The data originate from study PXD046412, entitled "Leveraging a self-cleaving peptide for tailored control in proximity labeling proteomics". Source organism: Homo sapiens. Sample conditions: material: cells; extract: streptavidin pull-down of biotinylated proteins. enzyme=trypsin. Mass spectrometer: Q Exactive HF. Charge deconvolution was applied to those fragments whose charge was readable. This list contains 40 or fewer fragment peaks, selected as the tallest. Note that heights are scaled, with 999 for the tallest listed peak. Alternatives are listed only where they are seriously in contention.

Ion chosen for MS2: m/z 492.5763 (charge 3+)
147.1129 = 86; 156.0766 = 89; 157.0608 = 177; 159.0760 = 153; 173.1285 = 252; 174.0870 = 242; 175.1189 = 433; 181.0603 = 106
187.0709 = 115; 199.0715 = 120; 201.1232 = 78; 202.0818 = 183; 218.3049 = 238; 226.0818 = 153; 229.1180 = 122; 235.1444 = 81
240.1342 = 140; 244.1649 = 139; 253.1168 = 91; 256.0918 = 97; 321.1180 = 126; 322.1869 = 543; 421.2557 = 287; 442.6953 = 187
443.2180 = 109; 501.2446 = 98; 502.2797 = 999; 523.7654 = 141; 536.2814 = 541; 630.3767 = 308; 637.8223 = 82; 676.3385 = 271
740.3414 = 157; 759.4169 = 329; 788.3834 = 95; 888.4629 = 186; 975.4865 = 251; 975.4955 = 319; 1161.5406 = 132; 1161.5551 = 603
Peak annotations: 175.1189 [y1] | 502.2797 [y4] | 630.3767 [y5] | 759.4169 [y6] | 888.4629 [y7] | 975.4955 [y8] | 523.7654 [y9^2] | 1161.5551 [y10] | 637.8223 [y11^2] | 202.0818 [b2] | 174.0870 [a2] | 159.0760 [int(AS)] | 173.1285 [int(SI-28)] | 187.0709 [int(DA)] | 201.1232 [int(SI)] | 229.1180 [int(ID)]
Suggested sequence: NSIDASEEKPVMR (confidence 99%)
PTMs: none | Monoisotopic mass: 1474.7086 Da | Bonds covered: 9 of 12 | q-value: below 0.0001 | Order not fixed by the main ion series: N1-S2, P10-M12